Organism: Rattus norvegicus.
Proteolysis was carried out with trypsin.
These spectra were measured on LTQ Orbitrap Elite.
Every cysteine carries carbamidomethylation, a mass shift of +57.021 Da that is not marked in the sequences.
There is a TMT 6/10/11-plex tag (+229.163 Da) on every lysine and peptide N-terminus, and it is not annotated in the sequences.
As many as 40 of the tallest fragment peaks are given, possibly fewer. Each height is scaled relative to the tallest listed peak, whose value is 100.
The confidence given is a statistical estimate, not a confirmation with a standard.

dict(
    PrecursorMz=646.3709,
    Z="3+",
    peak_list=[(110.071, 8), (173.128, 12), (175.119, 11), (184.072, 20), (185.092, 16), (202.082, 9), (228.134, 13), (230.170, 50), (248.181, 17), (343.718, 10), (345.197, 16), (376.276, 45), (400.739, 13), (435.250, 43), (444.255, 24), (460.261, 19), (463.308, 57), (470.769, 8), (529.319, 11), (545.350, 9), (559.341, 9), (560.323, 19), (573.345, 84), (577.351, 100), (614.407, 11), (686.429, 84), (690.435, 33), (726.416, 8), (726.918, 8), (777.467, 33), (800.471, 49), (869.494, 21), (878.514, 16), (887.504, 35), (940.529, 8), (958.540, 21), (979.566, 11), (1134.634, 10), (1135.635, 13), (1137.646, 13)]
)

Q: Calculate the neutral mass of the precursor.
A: 1936.091 Da, the result of (m/z minus 1.00728) times 3.

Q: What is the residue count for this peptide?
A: 14 residues in total.

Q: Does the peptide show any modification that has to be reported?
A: No, none to report.

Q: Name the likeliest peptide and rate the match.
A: ETLLNSATTSLNSK [0.99]

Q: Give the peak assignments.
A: 184.07 (internal NS-18); 202.08 (internal NS); 228.13 (internal LN); 230.17 (intact tag); 376.28 (y1); 460.26 (b2); 463.31 (y2); 545.35 (a3); 559.34 (y3-18); 560.32 (y3-17); 573.35 (b3); 577.35 (y3); 686.43 (b4); 690.44 (y4); 777.47 (y5); 800.47 (b5); 869.49 (b6-18); 878.51 (y6); 887.50 (b6); 940.53 (b7-18); 958.54 (b7); 979.57 (y7)

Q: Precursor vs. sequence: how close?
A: The calculated value is m/z 646.3700, and the resulting error is +1.3 ppm.

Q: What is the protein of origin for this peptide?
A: T-complex protein 1 subunit delta (Cct4, Q7TPB1), residues 161 to 174.

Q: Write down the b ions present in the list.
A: b2, b3, b4, b5, b6 and b7.

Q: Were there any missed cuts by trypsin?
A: Zero missed sites.